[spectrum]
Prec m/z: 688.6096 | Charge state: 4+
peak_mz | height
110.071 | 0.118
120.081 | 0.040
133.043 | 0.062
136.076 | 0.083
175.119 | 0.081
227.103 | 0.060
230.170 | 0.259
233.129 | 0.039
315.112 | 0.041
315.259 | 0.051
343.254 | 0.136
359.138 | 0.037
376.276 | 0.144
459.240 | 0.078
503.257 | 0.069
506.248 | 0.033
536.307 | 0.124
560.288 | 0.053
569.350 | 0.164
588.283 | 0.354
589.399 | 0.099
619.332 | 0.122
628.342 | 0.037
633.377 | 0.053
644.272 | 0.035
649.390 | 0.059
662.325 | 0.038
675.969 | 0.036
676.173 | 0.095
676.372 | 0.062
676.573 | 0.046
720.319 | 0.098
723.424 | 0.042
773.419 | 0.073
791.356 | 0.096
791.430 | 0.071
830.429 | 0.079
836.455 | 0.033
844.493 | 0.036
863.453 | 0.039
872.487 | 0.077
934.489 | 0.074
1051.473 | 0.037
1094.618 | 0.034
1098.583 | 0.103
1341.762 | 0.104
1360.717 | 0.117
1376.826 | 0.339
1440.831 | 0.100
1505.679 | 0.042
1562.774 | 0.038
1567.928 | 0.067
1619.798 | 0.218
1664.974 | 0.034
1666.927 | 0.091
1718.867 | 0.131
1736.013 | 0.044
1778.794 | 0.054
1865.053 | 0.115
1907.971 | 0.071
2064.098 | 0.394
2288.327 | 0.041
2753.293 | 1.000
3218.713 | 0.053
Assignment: (+229.16)-EM(+15.99)IPFAVVGSDHEYQVN(+0.98)GK(+229.16)R 0.95
PTMs: a TMT 6/10/11-plex tag on the N-terminus, oxidation on M2, deamidation on N17 and a TMT 6/10/11-plex tag on K19 | Chemical formula: C116[13C]8H193N29[15N]2O37S | Mass error: -0.4 ppm | Cleavages seen: 11 of 19 | Species: Homo sapiens | Order not fixed by the main ion series: E1-M2, P4-F5, S10-D11, H12-E13, Y14-N17, G18-K19
Interpreted peaks:
110.071  immonium H
120.081  immonium F
136.076  immonium Y
175.119  y1+
230.170  cleaved tag
506.248  b2+
589.399  y3+
619.332  b3+
863.453  b5+
934.489  b6+
1094.618  y7+
1360.717  y9+
1562.774  y11+
1619.798  y12+
1718.867  y13+

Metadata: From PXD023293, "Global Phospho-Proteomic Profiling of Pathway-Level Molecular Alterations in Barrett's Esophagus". Derived from Homo sapiens. Experimental condition: material: esophageal biopsy; multiplexed: Barrett's esophagus, paired adjacent normal and non-Barrett's control biopsies. Digestion enzyme: trypsin. The instrument used was Q Exactive HF-X. The software merged each recognised isotope cluster into one peak at charge 1.